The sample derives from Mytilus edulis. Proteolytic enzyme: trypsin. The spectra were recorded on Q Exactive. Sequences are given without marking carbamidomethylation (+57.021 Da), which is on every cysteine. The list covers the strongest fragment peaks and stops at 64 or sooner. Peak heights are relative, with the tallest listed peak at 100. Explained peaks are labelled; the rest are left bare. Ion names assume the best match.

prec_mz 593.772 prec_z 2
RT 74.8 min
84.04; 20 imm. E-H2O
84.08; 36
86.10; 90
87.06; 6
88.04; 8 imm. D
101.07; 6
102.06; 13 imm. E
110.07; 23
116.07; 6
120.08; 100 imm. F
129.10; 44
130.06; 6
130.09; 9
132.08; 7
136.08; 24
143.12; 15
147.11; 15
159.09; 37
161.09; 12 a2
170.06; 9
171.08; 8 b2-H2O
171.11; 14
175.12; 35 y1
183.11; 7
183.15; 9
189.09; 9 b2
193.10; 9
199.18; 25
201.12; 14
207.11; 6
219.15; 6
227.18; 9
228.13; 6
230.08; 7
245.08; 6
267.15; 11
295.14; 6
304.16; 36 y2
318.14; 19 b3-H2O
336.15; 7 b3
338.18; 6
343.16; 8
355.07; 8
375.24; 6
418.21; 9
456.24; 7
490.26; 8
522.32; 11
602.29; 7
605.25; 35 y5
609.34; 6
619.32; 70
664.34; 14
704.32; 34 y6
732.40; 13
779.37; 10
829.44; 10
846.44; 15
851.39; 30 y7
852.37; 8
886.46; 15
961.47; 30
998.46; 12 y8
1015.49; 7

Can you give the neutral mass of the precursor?
Evaluating 2 × (m/z − 1.00728) gives 1185.529 Da.

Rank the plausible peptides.
TSFFVGEDER (confident, 99%)